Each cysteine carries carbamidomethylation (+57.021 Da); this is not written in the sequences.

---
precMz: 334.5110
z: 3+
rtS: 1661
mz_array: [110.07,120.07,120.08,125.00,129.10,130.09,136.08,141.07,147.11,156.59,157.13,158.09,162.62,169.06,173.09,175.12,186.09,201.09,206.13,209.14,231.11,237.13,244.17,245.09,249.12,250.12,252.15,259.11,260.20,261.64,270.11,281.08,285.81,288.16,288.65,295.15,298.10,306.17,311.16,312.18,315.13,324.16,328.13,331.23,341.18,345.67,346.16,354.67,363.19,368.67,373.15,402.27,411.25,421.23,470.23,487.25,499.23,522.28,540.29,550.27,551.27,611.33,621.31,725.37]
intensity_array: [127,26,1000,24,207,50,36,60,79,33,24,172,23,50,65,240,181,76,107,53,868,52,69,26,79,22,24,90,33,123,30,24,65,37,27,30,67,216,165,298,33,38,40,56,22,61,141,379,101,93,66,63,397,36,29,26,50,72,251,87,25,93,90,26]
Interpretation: IYGQIDHR
Est. probability: 0.95
Formula: C44H68N14O13
Backbone bonds with an ion: 4 of 7
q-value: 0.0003
From protein: Uncharacterized protein (I79_000594, G3GSI0)
Precursor neutral mass: 1000.511 Da
Peak annotations:
175.12: y1
312.18: y2
156.59: y2^2+
540.29: y4
725.37: y6
363.19: y6^2+
158.09: y1-NH3
295.15: y2-NH3
522.28: y4-H2O
261.64: y4-H2O^2+
354.67: y6-NH3^2+
110.07: H immonium
136.08: Y immonium

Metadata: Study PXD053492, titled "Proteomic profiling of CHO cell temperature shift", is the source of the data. The specimen is from Cricetulus griseus. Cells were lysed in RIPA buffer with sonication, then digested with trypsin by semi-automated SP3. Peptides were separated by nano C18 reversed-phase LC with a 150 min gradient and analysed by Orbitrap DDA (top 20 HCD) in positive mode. Proteins were digested with trypsin. Fragmentation was carried out by HCD, with Orbitrap Eclipse as the instrument.